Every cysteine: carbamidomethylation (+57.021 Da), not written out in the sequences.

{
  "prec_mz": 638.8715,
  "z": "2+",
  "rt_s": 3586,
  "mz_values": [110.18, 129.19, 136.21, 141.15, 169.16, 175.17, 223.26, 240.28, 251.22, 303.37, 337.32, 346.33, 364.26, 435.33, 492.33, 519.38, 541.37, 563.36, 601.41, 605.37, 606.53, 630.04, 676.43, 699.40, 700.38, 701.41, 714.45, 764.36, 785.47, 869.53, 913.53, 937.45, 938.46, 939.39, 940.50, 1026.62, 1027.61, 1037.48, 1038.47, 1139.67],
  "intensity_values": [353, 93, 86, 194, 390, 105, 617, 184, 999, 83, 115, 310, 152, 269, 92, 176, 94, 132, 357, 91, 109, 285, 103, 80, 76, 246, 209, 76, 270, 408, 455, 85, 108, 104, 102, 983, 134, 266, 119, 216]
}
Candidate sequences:
1. HLLQALPETVR	very strong
Modified residues: none; Formula: C57H97N17O16; Theoretical neutral mass: 1275.7299 Da; Cleavages seen: 7 of 10; Order not fixed by the main ion series: P7-V10
Annotated peaks: y1 (175.17), a2 (223.26), b2 (251.22), b3-H2O (346.33), b3 (364.26), b4 (492.33), b5 (563.36), y5 (601.41), prec-H2O^2 (630.04), b6 (676.43), y6 (714.45), y7 (785.47), y8 (913.53), y9 (1026.62), y9 13C (1027.61), y10 (1139.67)

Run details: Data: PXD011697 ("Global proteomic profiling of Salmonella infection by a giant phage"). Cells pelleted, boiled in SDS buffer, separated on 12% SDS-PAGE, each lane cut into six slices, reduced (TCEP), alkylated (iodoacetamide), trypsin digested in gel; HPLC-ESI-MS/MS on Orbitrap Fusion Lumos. Experimental condition: organism: Salmonella enterica serovar Typhimurium; material: cells; medium: M9CA medium with glucose. The proteins had been digested by trypsin. Analysis was carried out on Orbitrap Fusion Lumos. Fragment m/z values are accurate only to about 0.5.